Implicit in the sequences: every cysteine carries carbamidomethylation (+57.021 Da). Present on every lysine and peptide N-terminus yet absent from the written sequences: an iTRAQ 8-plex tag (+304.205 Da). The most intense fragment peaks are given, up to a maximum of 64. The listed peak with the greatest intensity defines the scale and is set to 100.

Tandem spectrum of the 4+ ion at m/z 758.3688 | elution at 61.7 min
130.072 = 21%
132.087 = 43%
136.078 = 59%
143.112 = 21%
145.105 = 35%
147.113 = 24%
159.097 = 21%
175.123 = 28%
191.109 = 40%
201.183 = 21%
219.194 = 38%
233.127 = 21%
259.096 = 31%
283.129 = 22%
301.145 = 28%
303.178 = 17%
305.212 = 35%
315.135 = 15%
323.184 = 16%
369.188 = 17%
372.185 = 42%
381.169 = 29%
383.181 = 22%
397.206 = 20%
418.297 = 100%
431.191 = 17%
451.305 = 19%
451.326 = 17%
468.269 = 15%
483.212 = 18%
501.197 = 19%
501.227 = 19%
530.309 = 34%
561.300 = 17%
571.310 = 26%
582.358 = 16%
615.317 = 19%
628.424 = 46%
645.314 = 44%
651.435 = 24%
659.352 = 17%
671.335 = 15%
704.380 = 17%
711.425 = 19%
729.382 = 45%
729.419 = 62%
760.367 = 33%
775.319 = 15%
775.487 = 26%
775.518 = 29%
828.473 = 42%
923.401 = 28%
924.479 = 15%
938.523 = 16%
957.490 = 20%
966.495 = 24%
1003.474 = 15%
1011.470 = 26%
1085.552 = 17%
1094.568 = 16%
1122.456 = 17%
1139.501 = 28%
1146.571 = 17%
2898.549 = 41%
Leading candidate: LPLFLGSLEDMEELESYDDVQQR
Match probability: 90%
Molecular formula: C126[13C]7H208N31[15N]O46S; Calculated mass: 3029.4846 Da; Mass error: -12.7 ppm; Matched intensity: 23%; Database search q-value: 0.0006; Protein match: fructose-bisphosphatase (Ahy_B03g063337, A0A444ZWW0); Location: 313-335; Taxon: Arachis hypogaea; Order not shown by the fragments: P2-L3, L5-L14, E15-Y17, V20-Q21, Q22-R23
Peak identities:
136.078 → Imm-Y
303.178 → y2
305.212 → cleaved tag
418.297 → b1
530.309 → y4
628.424 → b3
760.367 → y6
775.487 → b4
1122.456 → y9-NH3
1139.501 → y9

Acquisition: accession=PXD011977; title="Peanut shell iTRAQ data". Sample: Arachis hypogaea. Sample details: run type: fraction series; material: shell; extract: high-pH reversed-phase peptide fraction; itraq channels: mixed treatment conditions. Digested with trypsin. What were the spectra measured on? TripleTOF 5600.